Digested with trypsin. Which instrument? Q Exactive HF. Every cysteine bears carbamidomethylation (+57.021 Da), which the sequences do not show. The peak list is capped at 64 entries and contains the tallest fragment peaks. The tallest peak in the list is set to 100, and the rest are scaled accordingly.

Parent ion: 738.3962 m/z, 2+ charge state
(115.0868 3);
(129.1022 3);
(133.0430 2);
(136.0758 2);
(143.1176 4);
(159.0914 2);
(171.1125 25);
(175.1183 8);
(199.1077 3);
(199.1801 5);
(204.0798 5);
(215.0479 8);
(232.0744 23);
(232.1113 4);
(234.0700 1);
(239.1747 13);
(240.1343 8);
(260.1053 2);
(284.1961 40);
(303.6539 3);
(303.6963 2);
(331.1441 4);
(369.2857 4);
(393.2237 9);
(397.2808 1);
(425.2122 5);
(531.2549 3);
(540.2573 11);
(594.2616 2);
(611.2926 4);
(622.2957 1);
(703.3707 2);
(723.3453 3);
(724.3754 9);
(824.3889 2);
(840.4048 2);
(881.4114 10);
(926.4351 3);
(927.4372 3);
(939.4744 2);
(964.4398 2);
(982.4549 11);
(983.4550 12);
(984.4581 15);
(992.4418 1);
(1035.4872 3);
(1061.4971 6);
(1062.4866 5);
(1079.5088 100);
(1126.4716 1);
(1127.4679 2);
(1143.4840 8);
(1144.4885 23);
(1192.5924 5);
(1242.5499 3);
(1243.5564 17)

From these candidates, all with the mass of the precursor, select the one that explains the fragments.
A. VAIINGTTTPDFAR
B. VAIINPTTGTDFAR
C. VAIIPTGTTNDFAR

Option C. Count the b and y ions that match: 8 for A, 8 for B and 13 for C.

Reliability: confident
Assignments: 143.1176 a2, 171.1125 b2, 175.1183 y1, 199.1077 internal PT, 284.1961 b3, 369.2857 a4, 393.2237 y3, 397.2808 b4, 531.2549 y10-H2O^2+, 540.2573 y10^2+, 622.2957 y5, 723.3453 y6, 824.3889 y7, 881.4114 y8, 964.4398 y9-H2O, 982.4549 y9, 1061.4971 y10-H2O, 1062.4866 y10-NH3, 1079.5088 y10, 1192.5924 y11
Further peaks fit a co-eluting peptide: ACVCGSDLWSYR (2+, m/z 737.31): 232.0744 b2, 331.1441 b3, 425.2122 y3, 611.2926 y4, 724.3754 y5, 926.4351 y7, 983.4550 y8, 1143.4840 y9, 1242.5499 y10